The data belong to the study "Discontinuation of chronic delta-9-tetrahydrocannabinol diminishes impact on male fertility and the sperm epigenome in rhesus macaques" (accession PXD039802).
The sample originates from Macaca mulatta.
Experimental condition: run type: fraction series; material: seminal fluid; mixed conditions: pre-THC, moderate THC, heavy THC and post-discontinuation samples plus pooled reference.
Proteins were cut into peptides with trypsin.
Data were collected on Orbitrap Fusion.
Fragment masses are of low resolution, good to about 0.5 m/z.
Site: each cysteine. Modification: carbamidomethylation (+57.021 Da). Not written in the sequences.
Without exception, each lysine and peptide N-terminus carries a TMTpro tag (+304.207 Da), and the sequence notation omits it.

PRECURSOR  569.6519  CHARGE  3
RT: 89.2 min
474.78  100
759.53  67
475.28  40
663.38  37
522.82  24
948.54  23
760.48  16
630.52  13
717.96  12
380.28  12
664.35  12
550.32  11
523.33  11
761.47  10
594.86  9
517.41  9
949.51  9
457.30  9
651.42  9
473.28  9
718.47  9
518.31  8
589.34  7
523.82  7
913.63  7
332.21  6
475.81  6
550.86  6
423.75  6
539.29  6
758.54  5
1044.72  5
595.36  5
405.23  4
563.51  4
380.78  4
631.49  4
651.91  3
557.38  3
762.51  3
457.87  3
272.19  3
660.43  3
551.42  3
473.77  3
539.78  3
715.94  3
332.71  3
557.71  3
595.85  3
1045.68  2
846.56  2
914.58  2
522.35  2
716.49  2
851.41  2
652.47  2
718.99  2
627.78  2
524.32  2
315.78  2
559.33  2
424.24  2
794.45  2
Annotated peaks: y8(2+) = 474.78, b4 = 759.53, y5 = 663.38, b7(2+) = 522.82, y8 = 948.54, b4 iso1 = 760.48, b3 = 630.52, b4(2+) = 380.28, y5 iso1 = 664.35, b2 = 517.41, y8 iso1 = 949.51, b6(2+) = 457.30, b6 = 913.63, y5(2+) = 332.21, y9(2+) = 539.29, b7 = 1044.72, b3 iso1 = 631.49, y2-H2O = 272.19, b7 iso1 = 1045.68, b6 iso1 = 914.58, y7 = 851.41, y6 = 794.45
Interpretation: VIIEPGMPLYDR, probability 99%
Modified residues: only the fixed ones
Formula: C72[13C]7H128N16[15N]2O21S
Calculated mass: 1705.9398 Da
Explained intensity: 61%
Cleavages seen: 6 of 11
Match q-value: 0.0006
Precursor neutral mass: 1705.934 Da